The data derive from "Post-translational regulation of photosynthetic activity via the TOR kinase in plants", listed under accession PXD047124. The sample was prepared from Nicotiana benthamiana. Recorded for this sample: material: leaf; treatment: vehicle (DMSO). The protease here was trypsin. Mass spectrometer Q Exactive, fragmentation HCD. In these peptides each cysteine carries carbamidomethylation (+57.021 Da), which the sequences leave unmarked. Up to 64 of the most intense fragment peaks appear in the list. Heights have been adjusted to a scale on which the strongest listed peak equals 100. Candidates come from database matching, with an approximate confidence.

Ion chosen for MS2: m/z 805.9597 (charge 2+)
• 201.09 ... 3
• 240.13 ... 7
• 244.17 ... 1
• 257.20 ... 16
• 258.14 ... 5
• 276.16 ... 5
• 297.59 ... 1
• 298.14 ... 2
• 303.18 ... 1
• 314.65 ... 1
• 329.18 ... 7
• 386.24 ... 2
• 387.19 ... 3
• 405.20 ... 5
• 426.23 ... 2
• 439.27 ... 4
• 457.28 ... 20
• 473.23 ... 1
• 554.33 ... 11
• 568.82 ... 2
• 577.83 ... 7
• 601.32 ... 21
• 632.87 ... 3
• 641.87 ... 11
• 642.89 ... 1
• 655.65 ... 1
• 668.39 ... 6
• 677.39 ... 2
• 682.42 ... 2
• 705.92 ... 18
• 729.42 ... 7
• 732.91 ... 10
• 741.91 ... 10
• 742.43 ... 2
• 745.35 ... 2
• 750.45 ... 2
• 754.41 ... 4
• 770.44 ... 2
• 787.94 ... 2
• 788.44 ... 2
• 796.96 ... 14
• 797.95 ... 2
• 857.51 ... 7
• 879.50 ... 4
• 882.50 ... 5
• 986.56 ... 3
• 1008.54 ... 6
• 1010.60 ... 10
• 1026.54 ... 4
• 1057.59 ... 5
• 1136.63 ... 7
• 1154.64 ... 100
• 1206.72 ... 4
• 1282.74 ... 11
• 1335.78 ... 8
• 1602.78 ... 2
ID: AEKKPAEKKPVEEK 0.99
Chemical formula: C71H123N19O23 | Calculated mass: 1609.9039 Da | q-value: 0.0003 | Stretches of unproven order: P10-V11
Identified fragments:
276.16: y2
405.20: y3
601.32: y5
729.42: y6
857.51: y7
986.56: y8
1057.59: y9
1154.64: y10
577.83: y10 2+
1282.74: y11
641.87: y11 2+
705.92: y12 2+
770.44: y13 2+
201.09: b2
329.18: b3
457.28: b4
554.33: b5
754.41: b7
882.50: b8
1010.60: b9
1206.72: b11
668.39: b12 2+
732.91: b13 2+
258.14: y2-H2O
387.19: y3-H2O
1136.63: y10-H2O
568.82: y10-H2O 2+
632.87: y11-H2O 2+
439.27: b4-H2O
796.96: p-H2O 2+
257.20: internal KK
298.14: internal PAE
386.24: internal EKK
426.23: internal KPAE